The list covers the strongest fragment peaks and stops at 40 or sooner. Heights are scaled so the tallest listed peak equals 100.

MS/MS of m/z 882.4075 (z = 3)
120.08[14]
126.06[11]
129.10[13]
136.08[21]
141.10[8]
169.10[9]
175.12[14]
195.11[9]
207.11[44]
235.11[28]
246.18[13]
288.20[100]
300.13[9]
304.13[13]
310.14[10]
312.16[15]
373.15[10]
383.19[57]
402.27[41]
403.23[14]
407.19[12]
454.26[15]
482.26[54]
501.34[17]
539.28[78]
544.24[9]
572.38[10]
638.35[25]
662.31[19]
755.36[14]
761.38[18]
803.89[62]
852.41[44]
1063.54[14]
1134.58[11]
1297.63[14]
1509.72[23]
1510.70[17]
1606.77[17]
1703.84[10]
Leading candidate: SFSSYGNQAPPPDYASSKVGSDDLR
Est. probability: 0.99
Modified residues: none | Theoretical neutral mass: 2644.2041 Da | Matched intensity: 59% | Bonds covered: 12 of 24 | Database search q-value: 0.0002 | Observed mass: 2644.201 Da | Order not shown by the fragments: S1-F2, S3-A9, P12-D13, S16-K18, G20-D22
Interpreted peaks: y1 = 175.12, y2 = 288.20, y3 = 403.23, y6 = 662.31, y7 = 761.38, y10 = 1063.54, y11 = 1134.58, y12 = 1297.63, y14 = 1509.72, y14++ = 755.36, y15 = 1606.77, y15++ = 803.89, y16++ = 852.41, b2 = 235.11, b3-H2O = 304.13, a2 = 207.11, internal-AP-CO = 141.10, internal-AP = 169.10, internal-PP = 195.11, internal-GNQ = 300.13, internal-PPD = 310.14, internal-PPPD = 407.19, internal-PPDYA = 544.24, Imm-F = 120.08, Imm-Y = 136.08

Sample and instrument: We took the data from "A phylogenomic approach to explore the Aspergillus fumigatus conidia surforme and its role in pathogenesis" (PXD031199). Recorded for this sample: material: conidial surface peptides (trypsin shaving); medium: potato dextrose agar. For digestion, trypsin was used. Instrument = Q Exactive HF.